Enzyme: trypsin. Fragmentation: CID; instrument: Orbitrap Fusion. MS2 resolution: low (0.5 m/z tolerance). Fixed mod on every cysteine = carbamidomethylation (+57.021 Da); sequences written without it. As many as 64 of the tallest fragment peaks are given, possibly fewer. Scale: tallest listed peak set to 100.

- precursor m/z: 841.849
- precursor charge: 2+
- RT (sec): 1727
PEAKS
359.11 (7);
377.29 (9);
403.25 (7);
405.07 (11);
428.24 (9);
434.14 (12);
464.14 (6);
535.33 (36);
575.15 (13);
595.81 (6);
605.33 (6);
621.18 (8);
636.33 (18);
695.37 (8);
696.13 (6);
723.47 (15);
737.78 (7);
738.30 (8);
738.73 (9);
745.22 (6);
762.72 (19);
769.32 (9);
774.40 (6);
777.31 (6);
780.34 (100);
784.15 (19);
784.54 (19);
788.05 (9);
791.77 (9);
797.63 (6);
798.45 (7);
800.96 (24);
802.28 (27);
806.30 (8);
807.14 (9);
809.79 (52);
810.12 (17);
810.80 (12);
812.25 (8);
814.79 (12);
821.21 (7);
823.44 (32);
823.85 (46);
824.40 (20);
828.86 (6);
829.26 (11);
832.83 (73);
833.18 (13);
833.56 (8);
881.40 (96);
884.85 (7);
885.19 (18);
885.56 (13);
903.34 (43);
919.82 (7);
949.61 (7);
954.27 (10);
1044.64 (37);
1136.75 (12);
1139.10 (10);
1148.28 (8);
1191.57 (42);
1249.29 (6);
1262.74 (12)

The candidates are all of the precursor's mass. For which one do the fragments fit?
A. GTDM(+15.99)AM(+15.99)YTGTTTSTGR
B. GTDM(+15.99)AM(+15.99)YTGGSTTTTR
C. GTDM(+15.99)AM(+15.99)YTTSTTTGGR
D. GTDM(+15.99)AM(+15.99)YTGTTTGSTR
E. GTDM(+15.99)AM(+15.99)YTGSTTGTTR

E
Totals of matched b and y ions: 10 for A, 11 for B, 9 for C, 10 for D and 16 for E.

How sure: high, 99%
Fragment matches: 377.29 -> y3, 403.25 -> b4-H2O, 434.14 -> y4, 464.14 -> a5, 535.33 -> y5, 621.18 -> b6-H2O, 636.33 -> y6, 723.47 -> y7, 774.40 -> a7, 780.34 -> y8, 802.28 -> b7, 832.83 -> precursor-H2O(2+), 881.40 -> y9, 903.34 -> b8, 1044.64 -> y10, 1191.57 -> y11